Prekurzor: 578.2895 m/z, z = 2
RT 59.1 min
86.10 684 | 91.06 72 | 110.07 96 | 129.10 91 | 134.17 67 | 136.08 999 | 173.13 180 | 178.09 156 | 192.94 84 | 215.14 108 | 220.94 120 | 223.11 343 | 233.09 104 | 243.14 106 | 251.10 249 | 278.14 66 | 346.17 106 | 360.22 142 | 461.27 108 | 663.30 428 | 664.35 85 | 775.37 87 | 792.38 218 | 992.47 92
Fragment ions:
| m/z | ion |
|---|---|
| 360.22 | y3 |
| 461.27 | y4 |
| 792.38 | y7 |
| 251.10 | b2 |
| 129.10 | y1-H2O |
| 775.37 | y7-NH3 |
| 233.09 | b2-H2O |
| 346.17 | b3-H2O |
| 223.11 | a2 |
| 215.14 | IE-CO internal |
| 243.14 | IE internal |
| 86.10 | L/I immonium |
| 136.08 | Y immonium |
Candidates, best first: {"YSIEAMTNVK": "high, 90%"}
Mods: none
Calculated monoisotopic mass: 1154.5642 Da
Explained intensity: 70%
Cleavages seen: 4 of 9
From protein: NADP-dependent glyceraldehyde-3-phosphate dehydrogenase (gapN, A0A0H2ZNN4)
Residues: 458-467
Measured neutral mass: 1154.564 Da
Order not fixed by the main ion series: Y1-S2, E4-M6, N8-K10

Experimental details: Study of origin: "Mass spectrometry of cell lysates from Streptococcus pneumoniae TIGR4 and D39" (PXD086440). Organisms in this study: Streptococcus pneumoniae TIGR4 and Streptococcus pneumoniae D39. Digest: trypsin. What were the spectra measured on? Q Exactive HF.